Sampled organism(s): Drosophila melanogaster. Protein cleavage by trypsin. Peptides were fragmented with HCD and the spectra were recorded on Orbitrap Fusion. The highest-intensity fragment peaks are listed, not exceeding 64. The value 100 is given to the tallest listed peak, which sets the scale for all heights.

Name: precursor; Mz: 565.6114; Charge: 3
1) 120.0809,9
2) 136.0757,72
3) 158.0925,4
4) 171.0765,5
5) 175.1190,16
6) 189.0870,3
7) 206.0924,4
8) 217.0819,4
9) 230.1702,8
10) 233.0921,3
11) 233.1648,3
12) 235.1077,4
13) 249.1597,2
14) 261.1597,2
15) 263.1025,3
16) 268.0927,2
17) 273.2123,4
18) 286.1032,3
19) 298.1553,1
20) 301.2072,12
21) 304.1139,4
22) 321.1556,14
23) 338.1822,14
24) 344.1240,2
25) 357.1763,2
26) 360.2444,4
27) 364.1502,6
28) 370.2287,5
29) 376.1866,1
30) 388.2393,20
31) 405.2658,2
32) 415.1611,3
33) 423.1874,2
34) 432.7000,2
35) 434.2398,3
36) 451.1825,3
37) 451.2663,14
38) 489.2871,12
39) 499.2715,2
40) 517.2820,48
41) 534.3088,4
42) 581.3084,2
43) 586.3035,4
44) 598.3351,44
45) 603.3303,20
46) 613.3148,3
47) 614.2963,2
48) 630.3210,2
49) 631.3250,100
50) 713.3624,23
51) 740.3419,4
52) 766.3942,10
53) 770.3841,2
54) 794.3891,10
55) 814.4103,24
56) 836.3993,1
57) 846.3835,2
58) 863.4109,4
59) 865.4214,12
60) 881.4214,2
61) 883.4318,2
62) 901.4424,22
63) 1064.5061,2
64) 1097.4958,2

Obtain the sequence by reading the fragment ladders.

Precursor at m/z 565.6114 and 3+, hence neutral mass 1693.812 Da.

Start at 19.018 (water plus a proton) and follow the y series from the C-terminus:
y1 175.1190: +156.1012 = R
y2 338.1822: +163.0632 = Y
y3 451.2663: +113.0841 = L/I
y4 598.3351: +147.0688 = F
y5 713.3624: +115.0273 = D
y6 814.4103: +101.0479 = T
y7 901.4424: +87.0321 = S
y8 1064.5061: +163.0637 = Y
From the last y ion up to MH+: 630.31 = residues not identified by this step

b ladder from the N-terminus, baseline proton = 1.007:
b1 301.2072: +300.1999 = A with the terminal +229.16
b2 388.2393: +87.0321 = S
b3 517.2820: +129.0427 = E
b4 631.3250: +114.0430 = N
b5 794.3891: +163.0641 = Y
b6 881.4214: +87.0323 = S
b8 1097.4958: +216.0744 = possibly C + L/I, or D + T, or E + S (order not shown)

(tmt)-ASENYSTDFIYR matches; calculated mass 1693.815 Da. The mass differences alone cannot distinguish L from I.

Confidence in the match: very strong
Annotation: 120.0809 [F immonium], 136.0757 [Y immonium], 158.0925 [y1-NH3], 171.0765 [ST-H2O internal], 175.1190 [y1], 189.0870 [ST internal], 217.0819 [SE internal], 230.1702 [whole tag], 233.1648 [FI-CO internal], 235.1077 [DF-CO internal], 261.1597 [FI internal], 263.1025 [DF internal], 273.2123 [a1], 286.1032 [STD-H2O internal], 301.2072 [b1], 304.1139 [STD internal], 321.1556 [y2-NH3], 338.1822 [y2], 360.2444 [a2], 364.1502 [TDF internal], 370.2287 [b2-H2O], 376.1866 [DFI internal], 388.2393 [b2], 434.2398 [y3-NH3], 451.1825 [STDF internal], 451.2663 [y3], 489.2871 [a3], 499.2715 [b3-H2O], 517.2820 [b3], 581.3084 [y4-NH3], 598.3351 [y4], 603.3303 [a4], 613.3148 [b4-H2O], 614.2963 [b4-NH3], 631.3250 [b4], 713.3624 [y5], 766.3942 [a5], 794.3891 [b5], 814.4103 [y6], 863.4109 [b6-H2O], 881.4214 [b6], 883.4318 [y7-H2O], 901.4424 [y7], 1064.5061 [y8], 1097.4958 [b8]